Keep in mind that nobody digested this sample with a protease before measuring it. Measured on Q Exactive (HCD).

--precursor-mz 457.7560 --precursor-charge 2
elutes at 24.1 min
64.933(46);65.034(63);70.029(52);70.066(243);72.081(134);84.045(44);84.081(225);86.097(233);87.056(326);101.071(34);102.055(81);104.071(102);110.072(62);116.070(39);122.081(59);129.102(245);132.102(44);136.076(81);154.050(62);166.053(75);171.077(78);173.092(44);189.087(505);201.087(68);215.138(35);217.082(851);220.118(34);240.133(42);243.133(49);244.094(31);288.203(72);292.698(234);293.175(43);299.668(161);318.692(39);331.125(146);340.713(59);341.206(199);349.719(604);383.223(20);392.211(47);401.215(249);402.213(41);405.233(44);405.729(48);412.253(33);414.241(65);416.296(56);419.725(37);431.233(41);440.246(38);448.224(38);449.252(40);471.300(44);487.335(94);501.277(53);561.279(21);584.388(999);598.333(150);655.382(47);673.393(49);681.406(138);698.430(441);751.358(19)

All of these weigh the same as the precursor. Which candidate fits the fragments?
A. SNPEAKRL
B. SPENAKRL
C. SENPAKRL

Final answer: C, SENPAKRL. b and y ions matched in the spectrum: 6 for A, 6 for B and 12 for C.

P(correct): 99%
Labelled peaks: y1 at 132.10; y2 at 288.20; y3 at 416.30; y4 at 487.34; y5 at 584.39; y5++ at 292.70; y6 at 698.43; y6++ at 349.72; y7++ at 414.24; b2 at 217.08; b3 at 331.13; b7++ at 392.21; y6-NH3 at 681.41; y6-NH3++ at 341.21; y7-H2O++ at 405.23; y7-NH3++ at 405.73; a2 at 189.09; internal EN at 244.09; imm. P at 70.07; imm. E-H2O at 84.05; imm. K-NH3 at 84.08; imm. L/I at 86.10; imm. N at 87.06; imm. E at 102.06